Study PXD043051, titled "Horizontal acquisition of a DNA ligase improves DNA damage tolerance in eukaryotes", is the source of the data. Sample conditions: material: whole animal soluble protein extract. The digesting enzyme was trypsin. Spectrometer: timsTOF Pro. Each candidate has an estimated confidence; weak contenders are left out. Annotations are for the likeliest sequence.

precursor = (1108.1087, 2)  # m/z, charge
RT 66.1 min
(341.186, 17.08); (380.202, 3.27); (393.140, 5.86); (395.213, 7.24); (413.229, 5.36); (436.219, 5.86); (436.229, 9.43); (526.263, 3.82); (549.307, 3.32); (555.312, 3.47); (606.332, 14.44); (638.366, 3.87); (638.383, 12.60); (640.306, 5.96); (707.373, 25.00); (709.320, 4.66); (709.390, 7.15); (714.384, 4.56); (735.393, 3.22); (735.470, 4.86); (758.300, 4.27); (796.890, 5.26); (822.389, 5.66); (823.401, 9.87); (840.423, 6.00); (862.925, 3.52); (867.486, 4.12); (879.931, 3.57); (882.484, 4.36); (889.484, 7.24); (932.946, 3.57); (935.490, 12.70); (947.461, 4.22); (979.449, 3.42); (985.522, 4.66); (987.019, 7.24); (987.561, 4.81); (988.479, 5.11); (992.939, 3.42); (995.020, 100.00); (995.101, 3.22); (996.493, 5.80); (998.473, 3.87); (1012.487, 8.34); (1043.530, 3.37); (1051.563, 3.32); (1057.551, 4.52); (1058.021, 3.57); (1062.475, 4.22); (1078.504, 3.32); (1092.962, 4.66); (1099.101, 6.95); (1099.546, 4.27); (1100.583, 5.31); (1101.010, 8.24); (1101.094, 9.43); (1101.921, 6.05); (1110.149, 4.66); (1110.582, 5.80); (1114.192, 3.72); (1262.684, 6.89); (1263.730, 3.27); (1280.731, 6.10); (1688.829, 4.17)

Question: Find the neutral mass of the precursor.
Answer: 2214.203 Da, which is the difference m/z − 1.00728 multiplied by 2.

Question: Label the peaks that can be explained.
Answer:
436.219 y(4)
549.307 y(5) +I
606.332 y(6) +G
707.373 y(7) +T
822.389 y(8) +D
935.490 y(9) +I
1262.684 y(12) +LTI
995.020 y(19)²⁺
1051.563 y(20)²⁺ +I
638.383 b(6)
1280.731 b(12)
735.393 b(7)-NH3
1099.101 p-H2O²⁺
526.263 internal PDKAN
640.306 internal PDKANN

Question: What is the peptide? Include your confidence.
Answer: IIPDKANNSLTIIDTGIGMTK, 99%

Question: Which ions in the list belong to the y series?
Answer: y4, y5, y6, y7, y8, y9, y12, y19 and y20.